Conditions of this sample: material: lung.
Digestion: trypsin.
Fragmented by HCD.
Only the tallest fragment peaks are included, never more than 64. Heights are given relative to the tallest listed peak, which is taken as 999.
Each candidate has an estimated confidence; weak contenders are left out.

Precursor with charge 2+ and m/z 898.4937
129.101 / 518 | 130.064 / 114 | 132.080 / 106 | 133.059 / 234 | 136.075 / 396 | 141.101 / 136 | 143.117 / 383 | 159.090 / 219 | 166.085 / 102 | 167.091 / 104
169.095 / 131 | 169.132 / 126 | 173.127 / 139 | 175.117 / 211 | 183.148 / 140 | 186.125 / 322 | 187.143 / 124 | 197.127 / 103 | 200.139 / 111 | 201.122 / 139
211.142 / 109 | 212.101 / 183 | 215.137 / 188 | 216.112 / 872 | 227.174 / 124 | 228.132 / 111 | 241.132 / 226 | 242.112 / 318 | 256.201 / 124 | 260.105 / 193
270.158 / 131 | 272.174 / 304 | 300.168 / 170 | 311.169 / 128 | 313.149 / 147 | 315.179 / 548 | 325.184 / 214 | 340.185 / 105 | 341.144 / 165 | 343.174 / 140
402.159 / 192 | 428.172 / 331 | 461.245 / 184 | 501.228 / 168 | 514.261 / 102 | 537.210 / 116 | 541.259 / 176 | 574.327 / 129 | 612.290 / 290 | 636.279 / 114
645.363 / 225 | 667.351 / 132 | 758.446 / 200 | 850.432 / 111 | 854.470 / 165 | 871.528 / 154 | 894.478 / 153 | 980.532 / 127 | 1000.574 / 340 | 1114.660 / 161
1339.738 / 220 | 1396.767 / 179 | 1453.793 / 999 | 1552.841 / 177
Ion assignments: 1453.793: y15 | 216.112: a1 | 315.179: a2 | 1000.574: y10 | 645.363: y7 | 1339.738: y13 | 159.090: imm. W | 175.117: y1 | 758.446: y8 | 461.245: y5 | 212.101: int GGP | 1396.767: y14 | 1552.841: y16 | 341.144: int GGPE | 871.528: y9 | 343.174: b2 | 574.327: y6 | 311.169: int VGGP | 340.185: int PEI
Best match: [Carbamidomethyl]-WVGGPEIELIAIATGGR
Certainty: 90%
Mods: carbamidomethylation on the N-terminus
Mass error: +5.6 ppm
Share of listed intensity explained: 40%
Cleavages seen: 11 of 16
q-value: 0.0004
Observed mass: 1794.973 Da